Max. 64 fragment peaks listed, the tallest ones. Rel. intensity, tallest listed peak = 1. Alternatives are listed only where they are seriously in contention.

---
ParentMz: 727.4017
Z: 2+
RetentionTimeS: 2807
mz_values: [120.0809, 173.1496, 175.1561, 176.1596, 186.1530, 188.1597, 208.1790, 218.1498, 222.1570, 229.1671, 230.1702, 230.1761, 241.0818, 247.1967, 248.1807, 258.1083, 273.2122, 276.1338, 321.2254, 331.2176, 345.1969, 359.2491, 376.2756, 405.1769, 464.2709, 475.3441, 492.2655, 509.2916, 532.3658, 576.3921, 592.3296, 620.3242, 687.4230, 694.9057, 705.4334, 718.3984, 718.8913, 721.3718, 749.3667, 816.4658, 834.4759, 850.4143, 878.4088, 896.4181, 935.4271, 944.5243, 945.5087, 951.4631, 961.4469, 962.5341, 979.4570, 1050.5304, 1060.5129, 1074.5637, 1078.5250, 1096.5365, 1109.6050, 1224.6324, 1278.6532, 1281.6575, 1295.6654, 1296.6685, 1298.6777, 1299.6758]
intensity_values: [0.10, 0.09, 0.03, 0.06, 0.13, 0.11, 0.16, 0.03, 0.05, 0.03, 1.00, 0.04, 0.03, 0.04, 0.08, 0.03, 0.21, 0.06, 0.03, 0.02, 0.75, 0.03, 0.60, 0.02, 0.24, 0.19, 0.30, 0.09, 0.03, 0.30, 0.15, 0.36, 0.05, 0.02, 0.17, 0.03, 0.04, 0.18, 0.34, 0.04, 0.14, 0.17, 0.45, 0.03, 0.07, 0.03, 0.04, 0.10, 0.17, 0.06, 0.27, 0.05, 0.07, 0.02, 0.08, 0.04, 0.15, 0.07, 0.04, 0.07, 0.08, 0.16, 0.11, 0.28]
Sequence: [TMT6plex]-DFQEETVK[TMT6plex] - 99%
Formula: C59[13C]8H106N12[15N]2O21; Calculated mass: 1452.7866 Da; Precursor error: +1.5 ppm; Intensity explained: 75%; Bond coverage: 7 of 7; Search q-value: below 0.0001; Source protein: La-related protein 1 (LARP1, Q6PKG0); Precursor neutral mass: 1452.789 Da
Annotation:
| m/z | ion |
|---|---|
| 120.0809 | Imm-F |
| 230.1702 | cleaved tag |
| 258.1083 | internal QE |
| 276.1338 | internal FQ |
| 345.1969 | b1 |
| 359.2491 | y1-NH3 |
| 376.2756 | y1 |
| 405.1769 | internal FQE |
| 464.2709 | a2 |
| 475.3441 | y2 |
| 492.2655 | b2 |
| 576.3921 | y3 |
| 592.3296 | a3 |
| 620.3242 | b3 |
| 687.4230 | y4-H2O |
| 705.4334 | y4 |
| 718.3984 | prec-H2O++ |
| 718.8913 | prec-NH3++ |
| 721.3718 | a4 |
| 749.3667 | b4 |
| 816.4658 | y5-H2O |
| 834.4759 | y5 |
| 850.4143 | a5 |
| 878.4088 | b5 |
| 944.5243 | y6-H2O |
| 945.5087 | y6-NH3 |
| 951.4631 | a6 |
| 961.4469 | b6-H2O |
| 962.5341 | y6 |
| 979.4570 | b6 |
| 1050.5304 | a7 |
| 1060.5129 | b7-H2O |
| 1078.5250 | b7 |
| 1109.6050 | y7 |

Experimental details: The sample under study is from Homo sapiens. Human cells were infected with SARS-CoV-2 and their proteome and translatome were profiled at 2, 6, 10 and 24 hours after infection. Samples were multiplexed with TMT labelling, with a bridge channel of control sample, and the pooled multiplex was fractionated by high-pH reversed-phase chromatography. The sample was digested using trypsin. Instrument: Q Exactive HF; fragmentation: HCD.